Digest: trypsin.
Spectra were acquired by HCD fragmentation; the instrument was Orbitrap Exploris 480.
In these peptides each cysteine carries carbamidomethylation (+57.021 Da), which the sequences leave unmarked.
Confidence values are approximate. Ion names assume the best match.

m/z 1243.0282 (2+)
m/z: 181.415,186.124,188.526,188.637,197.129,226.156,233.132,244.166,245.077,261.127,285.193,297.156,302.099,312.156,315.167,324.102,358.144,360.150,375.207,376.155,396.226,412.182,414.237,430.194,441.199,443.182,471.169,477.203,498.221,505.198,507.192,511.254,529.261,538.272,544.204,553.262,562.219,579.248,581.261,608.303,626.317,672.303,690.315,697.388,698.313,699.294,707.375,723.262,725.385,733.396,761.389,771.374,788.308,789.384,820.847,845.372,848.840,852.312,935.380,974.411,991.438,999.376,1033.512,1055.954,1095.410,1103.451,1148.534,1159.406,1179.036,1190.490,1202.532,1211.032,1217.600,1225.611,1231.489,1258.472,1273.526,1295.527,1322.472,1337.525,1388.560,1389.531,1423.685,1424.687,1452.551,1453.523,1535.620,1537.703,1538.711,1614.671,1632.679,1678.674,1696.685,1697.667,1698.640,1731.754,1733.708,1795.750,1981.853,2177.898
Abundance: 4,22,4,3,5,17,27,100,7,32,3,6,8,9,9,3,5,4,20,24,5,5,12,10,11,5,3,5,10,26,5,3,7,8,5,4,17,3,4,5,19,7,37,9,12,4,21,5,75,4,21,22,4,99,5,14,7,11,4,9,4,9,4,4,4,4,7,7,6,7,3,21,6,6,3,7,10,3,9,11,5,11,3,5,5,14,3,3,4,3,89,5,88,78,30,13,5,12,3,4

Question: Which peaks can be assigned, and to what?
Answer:
- 244.166: y2
- 375.207: y3
- 538.272: y4
- 845.372: y6
- 974.411: y7
- 1103.451: y8
- 1190.490: y9
- 1337.525: y10
- 1452.551: y11
- 1696.685: y13
- 848.840: y13++
- 1795.750: y14
- 261.127: b2
- 376.155: b3
- 505.198: b4
- 562.219: b5
- 690.315: b6
- 789.384: b7
- 1033.512: b9
- 1148.534: b10
- 820.847: b14++
- 226.156: y2-H2O
- 1273.526: y10-CH4SO
- 1388.560: y11-CH4SO
- 1535.620: y12-CH4SO
- 1632.679: y13-CH4SO
- 1678.674: y13-H2O
- 1731.754: y14-CH4SO
- 197.129: b2-CH4SO
- 312.156: b3-CH4SO
- 358.144: b3-H2O
- 441.199: b4-CH4SO
- 498.221: b5-CH4SO
- 544.204: b5-H2O
- 626.317: b6-CH4SO
- 672.303: b6-H2O
- 725.385: b7-CH4SO
- 771.374: b7-H2O
- 2177.898: b18-CH4SO
- 233.132: a2
- 477.203: a4
- 761.389: a7
- 1211.032: prec-CH4SO++
- 186.124: internal GK
- 245.077: internal DE
- 285.193: internal GKV
- 297.156: internal EGK-H2O
- 302.099: internal DEG
- 315.167: internal EGK
- 324.102: internal CY
- 414.237: internal EGKV
- 430.194: internal DEGK
- 471.169: internal FCY
- 507.192: internal PFDM[+15.9949]
- 723.262: internal PFDM[+15.9949]SE

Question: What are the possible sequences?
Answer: M[+15.9949]LDEGKVPFDM[+15.9949]SEEFCYMPK, probability 0.99

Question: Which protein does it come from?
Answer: Sex-specific storage-protein 2 (SP2, P20613), residues 589 to 608; the same sequence is also encoded elsewhere (other genes: 1).